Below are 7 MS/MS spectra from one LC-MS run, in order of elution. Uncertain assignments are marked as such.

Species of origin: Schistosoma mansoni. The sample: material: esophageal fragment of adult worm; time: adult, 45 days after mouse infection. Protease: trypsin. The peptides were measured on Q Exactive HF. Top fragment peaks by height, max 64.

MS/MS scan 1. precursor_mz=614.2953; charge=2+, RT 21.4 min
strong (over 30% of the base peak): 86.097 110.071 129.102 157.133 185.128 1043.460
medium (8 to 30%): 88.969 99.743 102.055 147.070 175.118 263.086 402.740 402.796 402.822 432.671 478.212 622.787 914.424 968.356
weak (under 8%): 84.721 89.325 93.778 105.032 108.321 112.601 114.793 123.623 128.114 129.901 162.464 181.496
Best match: LAEGEIHSKDE
Confidence: 0.90
Explained intensity: 57%
Bond coverage: 4 of 10
Source protein: Putative vacuole membrane protein (G4V8G5)
Measured neutral mass: 1226.576 Da
Annotated peaks: 86.097 -> Imm-L/I | 102.055 -> Imm-E | 110.071 -> Imm-H | 157.133 -> a2 | 185.128 -> b2 | 263.086 -> y2 | 478.212 -> y4 | 914.424 -> y8 | 1043.460 -> y9

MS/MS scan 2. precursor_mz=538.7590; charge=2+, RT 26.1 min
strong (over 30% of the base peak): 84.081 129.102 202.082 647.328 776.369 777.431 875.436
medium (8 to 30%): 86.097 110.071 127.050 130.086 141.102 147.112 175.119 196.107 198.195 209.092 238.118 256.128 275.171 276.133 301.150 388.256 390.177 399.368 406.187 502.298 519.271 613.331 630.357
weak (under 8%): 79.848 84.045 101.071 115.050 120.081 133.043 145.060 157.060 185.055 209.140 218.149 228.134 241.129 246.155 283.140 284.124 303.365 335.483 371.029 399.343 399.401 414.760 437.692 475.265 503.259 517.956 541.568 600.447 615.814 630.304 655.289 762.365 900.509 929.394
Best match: SNVEQIC(+57.02)AR
Confidence: 0.99
Explained intensity: 30%
Bond coverage: 7 of 8
Source protein: Saposin containing protein (G4LVS4)
Measured neutral mass: 1075.503 Da
Annotated peaks: 84.045 -> Imm-E-H2O | 86.097 -> Imm-L/I | 101.071 -> Imm-Q | 133.043 -> Imm-C(cam) | 175.119 -> y1 | 185.055 -> b2-NH3 | 202.082 -> b2 | 246.155 -> y2 | 283.140 -> b3-H2O | 284.124 -> b3-NH3 | 301.150 -> b3 | 406.187 -> y3 | 519.271 -> y4 | 630.304 -> y5-NH3 | 647.328 -> y5 | 776.369 -> y6 | 875.436 -> y7

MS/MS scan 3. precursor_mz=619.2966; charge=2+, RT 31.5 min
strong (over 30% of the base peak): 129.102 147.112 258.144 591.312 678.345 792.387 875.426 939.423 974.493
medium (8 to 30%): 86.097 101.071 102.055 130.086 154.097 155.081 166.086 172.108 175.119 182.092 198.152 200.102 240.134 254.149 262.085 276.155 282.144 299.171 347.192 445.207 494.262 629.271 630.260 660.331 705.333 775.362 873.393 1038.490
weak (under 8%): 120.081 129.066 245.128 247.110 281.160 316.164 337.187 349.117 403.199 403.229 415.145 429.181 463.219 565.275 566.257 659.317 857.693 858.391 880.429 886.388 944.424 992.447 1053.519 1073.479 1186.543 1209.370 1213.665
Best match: QAVM(+15.99)NSPFAEK
Confidence: 0.99
Explained intensity: 79%
Bond coverage: 9 of 10
Measured neutral mass: 1236.579 Da
Annotated peaks: 101.071 -> a1 | 102.055 -> Imm-E | 120.081 -> Imm-F | 129.102 -> y1-H2O | 130.086 -> y1-NH3 | 147.112 -> y1 | 172.108 -> a2 | 182.092 -> b2-H2O | 200.102 -> b2 | 245.128 -> int. PF | 247.110 -> int. VM(+15.99) | 258.144 -> y2-H2O | 262.085 -> int. M(+15.99)N | 276.155 -> y2 | 281.160 -> b3-H2O | 282.144 -> b3-NH3 | 299.171 -> b3 | 316.164 -> int. PFA | 347.192 -> y3 | 349.117 -> int. M(+15.99)NS | 403.199 -> int. SPFA | 429.181 -> b4-NH3 | 445.207 -> int. PFAE | 494.262 -> y4 | 591.312 -> y5 | 629.271 -> b6-H2O | 630.260 -> b6-NH3 | 660.331 -> y6-H2O | 678.345 -> y6 | 775.362 -> y7-NH3 | 792.387 -> y7 | 873.393 -> b8-H2O | 875.426 -> y8-CH4SO | 939.423 -> y8 | 944.424 -> b9-H2O | 974.493 -> y9-CH4SO | 1038.490 -> y9 | 1073.479 -> b10-H2O

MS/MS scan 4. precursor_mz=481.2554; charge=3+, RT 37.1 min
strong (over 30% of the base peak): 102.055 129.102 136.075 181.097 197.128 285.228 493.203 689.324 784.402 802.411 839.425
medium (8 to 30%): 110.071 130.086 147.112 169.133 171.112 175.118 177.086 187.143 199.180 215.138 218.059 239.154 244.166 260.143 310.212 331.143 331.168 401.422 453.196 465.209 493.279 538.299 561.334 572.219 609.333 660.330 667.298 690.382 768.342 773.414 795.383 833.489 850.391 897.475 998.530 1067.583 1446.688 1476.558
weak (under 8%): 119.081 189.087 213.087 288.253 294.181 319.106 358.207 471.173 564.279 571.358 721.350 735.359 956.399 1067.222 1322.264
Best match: ITC(+57.02)GLLYQAM(+15.99)KK
Confidence: 0.99
Explained intensity: 25%
Bond coverage: 6 of 11
Measured neutral mass: 1440.744 Da
Annotated peaks: 129.102 -> y1-H2O | 130.086 -> y1-NH3 | 136.075 -> Imm-Y | 147.112 -> y1 | 187.143 -> a2 | 197.128 -> b2-H2O | 215.138 -> b2 | 493.279 -> y4 | 784.402 -> y6 | 833.489 -> y7-CH4SO | 897.475 -> y7 | 1067.583 -> y9

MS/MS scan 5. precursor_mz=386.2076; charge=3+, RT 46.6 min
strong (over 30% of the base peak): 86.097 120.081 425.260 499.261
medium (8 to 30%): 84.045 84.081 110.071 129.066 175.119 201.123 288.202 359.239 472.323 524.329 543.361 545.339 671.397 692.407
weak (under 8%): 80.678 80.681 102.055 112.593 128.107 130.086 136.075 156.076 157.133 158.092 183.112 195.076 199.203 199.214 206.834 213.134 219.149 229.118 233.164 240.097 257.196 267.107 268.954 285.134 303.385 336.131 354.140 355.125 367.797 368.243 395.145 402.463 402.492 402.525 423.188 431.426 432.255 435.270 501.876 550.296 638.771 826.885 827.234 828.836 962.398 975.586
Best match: EQDLFVHLR
Confidence: 0.99
Explained intensity: 54%
Bond coverage: 5 of 8
Source protein: Ribosome biogenesis regulatory protein (A0A5K4F957)
Measured neutral mass: 1155.601 Da
Annotated peaks: 84.045 -> Imm-E-H2O | 86.097 -> Imm-L/I | 102.055 -> a1 | 110.071 -> Imm-H | 120.081 -> Imm-F | 158.092 -> y1-NH3 | 175.119 -> y1 | 201.123 -> int. DL-CO | 213.134 -> y3++ | 229.118 -> int. DL | 240.097 -> b2-H2O | 288.202 -> y2 | 355.125 -> b3-H2O | 425.260 -> y3 | 524.329 -> y4 | 671.397 -> y5
Likely interfering peptide: RLNDIALAIR [z=3] - 359.239 -> y3 | 472.323 -> y4 | 499.261 -> b4 | 543.361 -> y5

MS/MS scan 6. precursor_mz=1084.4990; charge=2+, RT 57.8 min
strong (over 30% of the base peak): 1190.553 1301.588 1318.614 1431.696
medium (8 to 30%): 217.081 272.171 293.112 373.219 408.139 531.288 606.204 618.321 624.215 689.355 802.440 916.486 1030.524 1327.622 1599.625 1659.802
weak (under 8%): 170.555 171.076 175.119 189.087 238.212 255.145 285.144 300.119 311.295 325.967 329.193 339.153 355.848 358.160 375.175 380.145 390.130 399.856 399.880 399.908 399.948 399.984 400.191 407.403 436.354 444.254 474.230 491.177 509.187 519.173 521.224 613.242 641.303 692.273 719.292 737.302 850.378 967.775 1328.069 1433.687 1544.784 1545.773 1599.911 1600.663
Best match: SEYEDLLQC(+57.02)NNLASSATPR
Confidence: 0.99
Explained intensity: 81%
Bond coverage: 17 of 18
Measured neutral mass: 2166.983 Da
Annotated peaks: 175.119 -> y1 | 189.087 -> a2 | 217.081 -> b2 | 255.145 -> y2-NH3 | 272.171 -> y2 | 293.112 -> int. EY | 358.160 -> int. EDL | 373.219 -> y3 | 380.145 -> b3 | 390.130 -> int. YED-H2O | 408.139 -> int. YED | 444.254 -> y4 | 491.177 -> b4-H2O | 509.187 -> b4 | 521.224 -> int. YEDL | 531.288 -> y5 | 606.204 -> b5-H2O | 618.321 -> y6 | 624.215 -> b5 | 689.355 -> y7 | 719.292 -> b6-H2O | 737.302 -> b6 | 802.440 -> y8 | 850.378 -> b7 | 916.486 -> y9 | 1030.524 -> y10 | 1190.553 -> y11 | 1301.588 -> y12-NH3 | 1318.614 -> y12 | 1431.696 -> y13 | 1544.784 -> y14 | 1659.802 -> y15

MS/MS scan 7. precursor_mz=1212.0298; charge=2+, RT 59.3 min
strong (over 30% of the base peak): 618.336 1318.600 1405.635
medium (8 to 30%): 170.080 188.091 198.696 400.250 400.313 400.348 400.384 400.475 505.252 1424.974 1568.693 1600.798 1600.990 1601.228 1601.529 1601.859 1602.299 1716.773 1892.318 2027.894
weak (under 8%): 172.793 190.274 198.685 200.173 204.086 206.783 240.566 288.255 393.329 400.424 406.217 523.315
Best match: SGVTSM(+15.99)EFYSPSENASDIGSWR
Confidence: 0.60
Measured neutral mass: 2422.045 Da
Annotated peaks: 505.252 -> y4 | 618.336 -> y5 | 1318.600 -> y12 | 1405.635 -> y13 | 1568.693 -> y14